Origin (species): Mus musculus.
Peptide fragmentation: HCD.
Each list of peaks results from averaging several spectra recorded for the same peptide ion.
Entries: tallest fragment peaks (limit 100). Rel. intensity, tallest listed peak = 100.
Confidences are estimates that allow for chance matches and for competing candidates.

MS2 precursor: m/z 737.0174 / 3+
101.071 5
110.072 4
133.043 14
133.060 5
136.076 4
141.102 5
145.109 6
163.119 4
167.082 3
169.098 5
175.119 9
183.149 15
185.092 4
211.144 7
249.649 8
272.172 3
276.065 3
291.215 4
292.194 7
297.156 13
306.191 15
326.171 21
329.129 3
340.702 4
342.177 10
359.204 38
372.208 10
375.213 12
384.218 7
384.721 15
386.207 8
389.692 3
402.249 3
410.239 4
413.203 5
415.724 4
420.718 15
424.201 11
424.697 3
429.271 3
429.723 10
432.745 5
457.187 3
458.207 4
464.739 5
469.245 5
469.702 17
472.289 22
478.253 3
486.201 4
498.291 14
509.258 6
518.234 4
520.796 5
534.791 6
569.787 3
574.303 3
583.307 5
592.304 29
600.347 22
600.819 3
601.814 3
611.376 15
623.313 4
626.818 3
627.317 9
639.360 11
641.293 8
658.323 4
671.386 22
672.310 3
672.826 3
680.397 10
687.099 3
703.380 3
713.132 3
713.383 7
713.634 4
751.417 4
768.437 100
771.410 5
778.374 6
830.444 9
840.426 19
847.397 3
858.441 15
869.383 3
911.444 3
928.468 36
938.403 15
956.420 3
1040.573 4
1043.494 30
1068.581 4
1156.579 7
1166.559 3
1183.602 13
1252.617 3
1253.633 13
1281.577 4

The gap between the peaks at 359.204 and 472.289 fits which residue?
The two peaks differ by 113.085; this matches leucine or isoleucine (L/I), residue mass 113.084.

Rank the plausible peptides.
[iTRAQ4plex]-RAGS[Phospho]LC[Carbamidomethyl]SPLDC[Carbamidomethyl]PAQLPSR
Probability: 99%

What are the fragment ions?
101.071 -> Q immonium, 133.043 -> C(cam) immonium, 141.102 -> internal PA-CO, 145.109 -> tag ion, 167.082 -> internal SP-H2O, 169.098 -> internal PA, 175.119 -> y1, 183.149 -> internal PL-CO, 185.092 -> internal SP, 211.144 -> internal PL, 249.649 -> b4-H3PO4 2+, 276.065 -> internal DC[Carbamidomethyl], 297.156 -> internal PAQ, 306.191 -> b5-H3PO4 2+, 326.171 -> internal PLD, 329.129 -> internal C[Carbamidomethyl]PA, 342.177 -> y3-NH3, 359.204 -> y3, 384.721 -> y7 2+, 386.207 -> b6-H3PO4 2+, 410.239 -> internal PAQL, 413.203 -> internal SPLD, 429.271 -> b3, 429.723 -> b7-H3PO4 2+, 457.187 -> internal C[Carbamidomethyl]PAQ, 458.207 -> internal LC[Carbamidomethyl]SP, 464.739 -> y8 2+, 469.702 -> b7-H2O 2+, 472.289 -> y4, 478.253 -> b8-H3PO4 2+, 486.201 -> internal PLDC[Carbamidomethyl], 498.291 -> b4-H3PO4, 518.234 -> b8-H2O 2+, 534.791 -> b9-H3PO4 2+, 569.787 -> y10-H2O 2+, 592.304 -> b10-H3PO4 2+, 600.347 -> y5, 611.376 -> b5-H3PO4, 627.317 -> y11 2+, 641.293 -> b10 2+, 671.386 -> y6, 751.417 -> y7-NH3, 768.437 -> y7, 771.410 -> b6-H3PO4, 858.441 -> b7-H3PO4, 869.383 -> b6, 911.444 -> y8-NH3, 928.468 -> y8, 938.403 -> b7-H2O, 956.420 -> b7, 1043.494 -> y9, 1068.581 -> b9-H3PO4, 1156.579 -> y10, 1166.559 -> b9, 1183.602 -> b10-H3PO4, 1253.633 -> y11, 1281.577 -> b10

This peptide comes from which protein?
Phosphoinositide 3-kinase regulatory subunit 5 (Pik3r5, Q5SW28), residues 448 to 465.

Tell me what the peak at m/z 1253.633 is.
The peak at m/z 1253.633 is y11: the last 11 residues (PLDCPAQLPSR), charge 1+.

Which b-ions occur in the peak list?
b3, b6, b7, b9 and b10.